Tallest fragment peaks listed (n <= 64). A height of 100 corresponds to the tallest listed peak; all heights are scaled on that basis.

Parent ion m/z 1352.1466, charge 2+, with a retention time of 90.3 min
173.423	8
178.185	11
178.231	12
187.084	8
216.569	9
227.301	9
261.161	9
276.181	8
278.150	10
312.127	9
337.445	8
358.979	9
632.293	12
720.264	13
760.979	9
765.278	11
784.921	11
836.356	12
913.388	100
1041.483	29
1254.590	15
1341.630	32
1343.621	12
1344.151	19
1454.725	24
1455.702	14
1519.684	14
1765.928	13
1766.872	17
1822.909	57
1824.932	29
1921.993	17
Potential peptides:
- GYENGNFVGPTIISNVKPNMTC[Carbamidomethyl]YK (90%)
Chemical formula: C119H183N31O37S2 | Monoisotopic mass: 2702.2833 Da | Explained intensity: 54% | Cleavages seen: 8 of 23 | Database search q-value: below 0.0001 | Species: Homo sapiens
Marked peaks: 765.278 (b7-17) | 913.388 (y7) | 1041.483 (y8) | 1254.590 (y10) | 1341.630 (y11) | 1343.621 (precursor-17^2) | 1454.725 (y12) | 1765.928 (y15) | 1822.909 (y16) | 1921.993 (y17)

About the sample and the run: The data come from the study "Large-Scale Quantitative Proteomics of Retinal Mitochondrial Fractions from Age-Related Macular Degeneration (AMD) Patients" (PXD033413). The sample comes from Homo sapiens. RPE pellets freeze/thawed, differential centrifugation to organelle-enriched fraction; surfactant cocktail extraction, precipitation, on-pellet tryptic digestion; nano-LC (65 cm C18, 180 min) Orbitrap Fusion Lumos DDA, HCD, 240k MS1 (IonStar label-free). The sample was digested using trypsin. The instrument used was Orbitrap Fusion Lumos.